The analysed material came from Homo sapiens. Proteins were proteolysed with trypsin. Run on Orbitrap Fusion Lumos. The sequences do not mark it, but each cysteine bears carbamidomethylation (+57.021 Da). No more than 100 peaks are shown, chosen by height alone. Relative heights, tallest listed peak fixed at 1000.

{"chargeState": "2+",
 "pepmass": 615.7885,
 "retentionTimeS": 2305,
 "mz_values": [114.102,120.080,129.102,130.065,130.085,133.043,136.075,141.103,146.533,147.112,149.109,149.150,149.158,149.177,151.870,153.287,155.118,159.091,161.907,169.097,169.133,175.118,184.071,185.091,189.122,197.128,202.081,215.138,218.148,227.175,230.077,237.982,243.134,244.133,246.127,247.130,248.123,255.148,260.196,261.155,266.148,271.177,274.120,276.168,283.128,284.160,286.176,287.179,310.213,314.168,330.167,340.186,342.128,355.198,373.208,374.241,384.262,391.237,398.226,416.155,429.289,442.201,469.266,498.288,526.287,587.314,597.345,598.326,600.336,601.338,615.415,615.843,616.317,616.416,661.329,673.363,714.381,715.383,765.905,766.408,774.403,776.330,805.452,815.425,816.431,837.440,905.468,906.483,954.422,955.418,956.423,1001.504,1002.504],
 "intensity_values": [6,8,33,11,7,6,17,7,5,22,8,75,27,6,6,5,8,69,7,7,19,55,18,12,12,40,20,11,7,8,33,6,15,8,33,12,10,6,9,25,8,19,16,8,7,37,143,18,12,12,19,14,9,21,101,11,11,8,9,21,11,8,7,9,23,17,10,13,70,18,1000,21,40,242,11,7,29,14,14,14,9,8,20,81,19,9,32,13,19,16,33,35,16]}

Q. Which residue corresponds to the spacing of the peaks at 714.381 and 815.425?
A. The peaks are 101.044 apart, matching threonine (T) with residue mass 101.048.

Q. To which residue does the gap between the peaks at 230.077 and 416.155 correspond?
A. A difference of 186.078 is observed; it matches tryptophan (W), residue mass 186.079.

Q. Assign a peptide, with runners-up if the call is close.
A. NDWTNPEINK
Reliability: 0.99
Alternative assignments: none

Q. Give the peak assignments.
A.
| m/z | ion |
|---|---|
| 147.112 | y1 |
| 261.155 | y2 |
| 374.241 | y3 |
| 600.336 | y5 |
| 714.381 | y6 |
| 815.425 | y7 |
| 1001.504 | y8 |
| 230.077 | b2 |
| 416.155 | b3 |
| 129.102 | y1-H2O |
| 130.085 | y1-NH3 |
| 202.081 | a2 |
| 340.186 | PEI internal |
| 159.091 | imm. W |
| 601.338 | y5 isotope |
| 715.383 | y6 isotope |
| 816.431 | y7 isotope |
| 1002.504 | y8 isotope |

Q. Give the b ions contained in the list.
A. b2 and b3.